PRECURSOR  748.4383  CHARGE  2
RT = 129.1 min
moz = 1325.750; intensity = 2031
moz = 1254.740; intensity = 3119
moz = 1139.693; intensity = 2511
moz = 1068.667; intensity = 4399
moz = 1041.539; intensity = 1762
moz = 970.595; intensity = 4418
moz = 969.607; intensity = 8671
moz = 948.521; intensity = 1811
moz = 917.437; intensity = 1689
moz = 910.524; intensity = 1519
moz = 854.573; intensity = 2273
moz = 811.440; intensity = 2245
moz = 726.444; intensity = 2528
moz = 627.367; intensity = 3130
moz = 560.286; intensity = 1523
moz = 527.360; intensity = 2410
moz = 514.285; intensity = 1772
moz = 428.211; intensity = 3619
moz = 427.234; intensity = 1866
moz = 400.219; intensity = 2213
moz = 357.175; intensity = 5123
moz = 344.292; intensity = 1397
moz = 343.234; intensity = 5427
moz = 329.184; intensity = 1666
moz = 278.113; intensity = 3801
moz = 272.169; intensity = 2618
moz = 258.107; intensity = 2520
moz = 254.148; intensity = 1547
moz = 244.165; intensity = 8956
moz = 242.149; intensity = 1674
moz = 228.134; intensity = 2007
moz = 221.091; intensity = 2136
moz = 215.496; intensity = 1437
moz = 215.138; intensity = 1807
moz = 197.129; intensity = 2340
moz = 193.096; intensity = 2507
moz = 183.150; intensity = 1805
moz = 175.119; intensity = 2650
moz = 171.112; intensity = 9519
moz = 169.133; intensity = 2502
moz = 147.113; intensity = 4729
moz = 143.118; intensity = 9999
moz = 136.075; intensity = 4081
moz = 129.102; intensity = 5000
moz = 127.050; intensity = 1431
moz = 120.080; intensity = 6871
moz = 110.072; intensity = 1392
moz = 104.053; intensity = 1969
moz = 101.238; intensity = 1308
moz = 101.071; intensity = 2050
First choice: GLADAVDTLIAIVPK [secure, 99%]
Formula: C68H118N16O21 | Calculated mass: 1494.8657 Da | Mass error: -2.5 ppm | Explained intensity: 59% | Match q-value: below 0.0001 | Neutral mass: 1494.862 Da | Residues whose order the peaks leave open: G1-L2, T8-I10, A11-I12
What each peak is:
147.113 → y1
244.165 → y2
343.234 → y3
527.360 → y5
854.573 → y8
969.607 → y9
1068.667 → y10
1139.693 → y11
1254.740 → y12
1325.750 → y13
171.112 → b2
242.149 → b3
357.175 → b4
428.211 → b5
129.102 → y1-H2O
143.118 → a2
329.184 → a4
400.219 → a5
169.133 → VP-CO internal
197.129 → VP internal
215.138 → TL internal
258.107 → ADA internal

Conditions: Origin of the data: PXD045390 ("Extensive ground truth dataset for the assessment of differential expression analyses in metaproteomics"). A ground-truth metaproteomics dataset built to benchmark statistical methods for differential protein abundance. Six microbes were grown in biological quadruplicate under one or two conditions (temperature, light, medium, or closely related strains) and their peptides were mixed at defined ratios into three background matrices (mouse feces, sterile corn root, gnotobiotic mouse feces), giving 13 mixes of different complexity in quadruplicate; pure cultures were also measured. The peptides come from proteins digested with trypsin. For these measurements the instrument was Orbitrap Exploris 480 and fragmentation was done by HCD.